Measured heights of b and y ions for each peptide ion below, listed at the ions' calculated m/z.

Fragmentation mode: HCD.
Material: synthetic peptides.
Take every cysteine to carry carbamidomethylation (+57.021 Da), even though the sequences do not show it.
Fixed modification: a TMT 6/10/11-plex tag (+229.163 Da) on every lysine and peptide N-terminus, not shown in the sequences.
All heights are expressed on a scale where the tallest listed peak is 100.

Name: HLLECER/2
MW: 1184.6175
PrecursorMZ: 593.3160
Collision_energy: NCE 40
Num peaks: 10
175.119 100 y1+
304.162 13 y2+
361.724 15 b4++
367.229 84 b1+
464.192 52 y3+
480.313 52 b2+
593.235 88 y4+
706.319 36 y5+
722.440 37 b4+
819.403 57 y6+

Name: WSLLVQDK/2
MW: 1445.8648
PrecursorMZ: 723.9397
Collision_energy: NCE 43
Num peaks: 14
376.276 68 y1+
416.250 58 b1+
491.303 16 y2+
503.282 100 b2+
616.366 58 b3+
619.361 16 y3+
718.430 11 y4+
729.450 30 b4+
828.518 6 b5+
831.514 5 y5+
944.598 1 y6+
956.577 1 b6+
1031.630 2 y7+
1071.604 1 b7+

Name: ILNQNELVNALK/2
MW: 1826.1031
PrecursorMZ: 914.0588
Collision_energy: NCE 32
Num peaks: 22
343.254 100 b1+
376.276 100 y1+
456.338 59 b2+
489.360 35 y2+
560.397 29 y3+
570.381 35 b3+
674.440 59 y4+
698.440 24 b4+
773.508 29 y5+
812.483 12 b5+
886.592 18 y6+
941.525 29 b6+
1015.635 12 y7+
1054.609 24 b7+
1129.678 12 y8+
1153.678 18 b8+
1257.736 6 y9+
1267.721 12 b9+
1338.758 12 b10+
1371.779 18 y10+
1451.842 12 b11+
1484.863 18 y11+

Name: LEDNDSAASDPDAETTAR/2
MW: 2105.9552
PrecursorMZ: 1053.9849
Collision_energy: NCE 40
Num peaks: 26
175.119 22 y1+
246.156 5 y2+
343.254 17 b1+
347.204 4 y3+
448.251 16 y4+
472.297 14 b2+
577.294 2 y5+
587.324 29 b3+
648.331 58 y6+
701.367 6 b4+
763.358 2 y7+
816.394 39 b5+
860.411 100 y8+
903.426 12 b6+
974.463 11 b7+
975.438 3 y9+
1045.500 8 b8+
1062.470 1 y10+
1132.532 3 b9+
1133.507 3 y11+
1204.544 1 y12+
1247.559 21 b10+
1291.576 8 y13+
1406.603 1 y14+
1459.639 2 b12+
1520.646 3 y15+